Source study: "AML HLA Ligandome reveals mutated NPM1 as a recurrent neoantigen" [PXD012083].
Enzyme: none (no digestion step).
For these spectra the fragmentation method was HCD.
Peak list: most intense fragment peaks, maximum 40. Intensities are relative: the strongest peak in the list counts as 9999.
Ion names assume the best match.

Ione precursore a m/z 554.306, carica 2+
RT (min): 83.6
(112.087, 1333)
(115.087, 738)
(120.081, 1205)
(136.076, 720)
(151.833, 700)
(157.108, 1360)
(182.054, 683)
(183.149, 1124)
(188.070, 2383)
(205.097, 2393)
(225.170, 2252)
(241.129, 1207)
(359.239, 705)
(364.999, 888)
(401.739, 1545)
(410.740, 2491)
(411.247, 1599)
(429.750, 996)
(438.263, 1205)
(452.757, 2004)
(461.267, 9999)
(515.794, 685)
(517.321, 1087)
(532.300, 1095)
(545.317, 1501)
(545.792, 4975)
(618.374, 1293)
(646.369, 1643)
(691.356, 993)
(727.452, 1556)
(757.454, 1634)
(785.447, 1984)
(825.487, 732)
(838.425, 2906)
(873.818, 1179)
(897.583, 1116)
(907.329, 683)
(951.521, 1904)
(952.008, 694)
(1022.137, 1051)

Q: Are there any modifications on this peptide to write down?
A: Negative.

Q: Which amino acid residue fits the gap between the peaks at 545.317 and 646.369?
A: For a gap of 101.052, the match is threonine (T), with residue mass 101.048.

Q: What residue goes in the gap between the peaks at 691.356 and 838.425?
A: The residue mass of phenylalanine (F) is 147.068, which matches the gap of 147.069.

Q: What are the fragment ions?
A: 205.097 is y1+ +W; 691.356 is y6+; 838.425 is y7+ +F; 951.521 is y8+ +L; 545.317 is b5+; 646.369 is b6+ +T; 401.739 is b7++ +R; 785.447 is b7-NH3+; 618.374 is a6+; 545.792 is p-NH3++; 112.087 is immonium R-NH3; 120.081 is immonium F

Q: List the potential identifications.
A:
  RLFGATRTW: very strong, 99%

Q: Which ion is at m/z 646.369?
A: What appears at m/z 646.369 is b6+, namely the first 6 residues (RLFGAT), charge 1+.

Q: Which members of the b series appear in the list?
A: b5, b6 and b7.

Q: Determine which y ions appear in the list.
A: y1, y6, y7 and y8.

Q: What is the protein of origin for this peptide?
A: Large ribosomal subunit protein mL54 (MRPL54, Q6P161), residues 5 to 13.